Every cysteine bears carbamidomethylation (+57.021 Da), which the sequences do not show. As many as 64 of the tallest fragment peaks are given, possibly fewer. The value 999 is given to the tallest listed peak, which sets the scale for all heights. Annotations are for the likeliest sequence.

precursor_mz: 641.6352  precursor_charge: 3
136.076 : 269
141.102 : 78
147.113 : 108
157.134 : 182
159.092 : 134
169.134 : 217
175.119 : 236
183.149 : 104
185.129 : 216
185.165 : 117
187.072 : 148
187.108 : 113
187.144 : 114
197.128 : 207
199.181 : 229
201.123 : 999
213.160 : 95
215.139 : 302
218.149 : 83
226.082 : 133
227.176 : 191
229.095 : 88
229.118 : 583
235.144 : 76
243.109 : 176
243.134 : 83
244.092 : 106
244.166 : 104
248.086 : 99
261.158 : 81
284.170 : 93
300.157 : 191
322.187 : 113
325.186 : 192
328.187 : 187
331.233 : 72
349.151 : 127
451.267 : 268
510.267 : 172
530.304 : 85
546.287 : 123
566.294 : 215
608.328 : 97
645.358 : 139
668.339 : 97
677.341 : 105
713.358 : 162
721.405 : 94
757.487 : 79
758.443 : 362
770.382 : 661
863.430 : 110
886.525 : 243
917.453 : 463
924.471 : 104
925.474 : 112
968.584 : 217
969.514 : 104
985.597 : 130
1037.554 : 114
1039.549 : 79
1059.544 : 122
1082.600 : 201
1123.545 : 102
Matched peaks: y1 at 175.119, y3 at 451.267, y4 at 566.294, y5 at 713.358, y6 at 770.382, y7 at 917.453, b2 at 229.118, b3 at 328.187, a2 at 201.123, Imm-Y at 136.076
ID: DIVYGTNNEFGFDYLR
ID confidence: high, 99%
Chemical formula: C88H123N21O28 | Calculated mass: 1921.8846 Da | Error: -0.5 ppm | Explained intensity: 35% | Bonds covered: 8 of 15 | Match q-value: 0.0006 | Protein match: Protein translocase subunit SecA (secA, O25475) | Species: Helicobacter pylori | Order not fixed by the main ion series: D1-I2, Y4-E9, Y14-L15

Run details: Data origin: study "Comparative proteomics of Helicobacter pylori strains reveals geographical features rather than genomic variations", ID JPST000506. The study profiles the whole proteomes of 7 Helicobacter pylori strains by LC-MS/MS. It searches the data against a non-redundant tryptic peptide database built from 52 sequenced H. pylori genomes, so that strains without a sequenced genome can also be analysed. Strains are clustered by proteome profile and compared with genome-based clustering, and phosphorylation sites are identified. Sample details: organism: Helicobacter pylori. Digestion was done with trypsin.